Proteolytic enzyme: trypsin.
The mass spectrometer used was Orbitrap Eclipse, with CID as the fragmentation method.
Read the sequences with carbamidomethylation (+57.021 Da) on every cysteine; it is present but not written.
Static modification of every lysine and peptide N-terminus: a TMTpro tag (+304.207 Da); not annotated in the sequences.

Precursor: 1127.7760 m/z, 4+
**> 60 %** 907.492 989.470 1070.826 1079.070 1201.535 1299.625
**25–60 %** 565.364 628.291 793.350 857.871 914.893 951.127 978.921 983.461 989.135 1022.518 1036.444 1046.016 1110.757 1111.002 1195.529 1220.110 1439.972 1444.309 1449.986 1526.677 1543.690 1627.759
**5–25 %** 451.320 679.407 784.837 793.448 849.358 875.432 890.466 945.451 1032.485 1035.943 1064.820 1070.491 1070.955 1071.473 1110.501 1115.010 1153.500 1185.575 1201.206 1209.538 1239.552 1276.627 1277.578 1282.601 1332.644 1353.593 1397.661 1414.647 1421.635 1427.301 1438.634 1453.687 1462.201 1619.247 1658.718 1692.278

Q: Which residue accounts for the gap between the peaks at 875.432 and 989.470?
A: The peaks are 114.038 apart, matching asparagine (N) with residue mass 114.043.

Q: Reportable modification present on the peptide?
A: Negative.

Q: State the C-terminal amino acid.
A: Residue: lysine (K).

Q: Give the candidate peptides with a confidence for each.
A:
1) NNNNNNHESNEENQNSFIKDEDNYDNNNNK (very strong, 99%)

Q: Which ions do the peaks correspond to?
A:
451.320: y1
565.364: y2
628.291: b8++
679.407: y3
784.837: b11-NH3++
793.350: b11++
793.448: y4
849.358: b12-NH3++
857.871: b12++
875.432: b5
890.466: y5-NH3
907.492: y5
914.893: b13++
978.921: b14++
989.135: b20+++
989.470: b6
1022.518: y6
1035.943: b15++
1036.444: b15++ 13C
1046.016: y12++
1070.491: b22+++
1070.826: b22+++ 13C
1070.955: b16-NH3++
1185.575: y7
1201.206: b25+++
1201.535: b25+++ 13C
1209.538: b18++
1276.627: y16++
1282.601: y8-NH3
1299.625: y8
1414.647: y9
1438.634: b10-H2O
1453.687: y19-NH3++
1462.201: y19++
1526.677: y10-NH3
1543.690: y10
1658.718: y11

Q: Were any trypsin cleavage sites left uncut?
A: Missed cleavage count: 1; located after K19.

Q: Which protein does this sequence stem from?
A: Uncharacterized protein (PF3D7_1448300, Q8IKZ0), residues 874 to 903.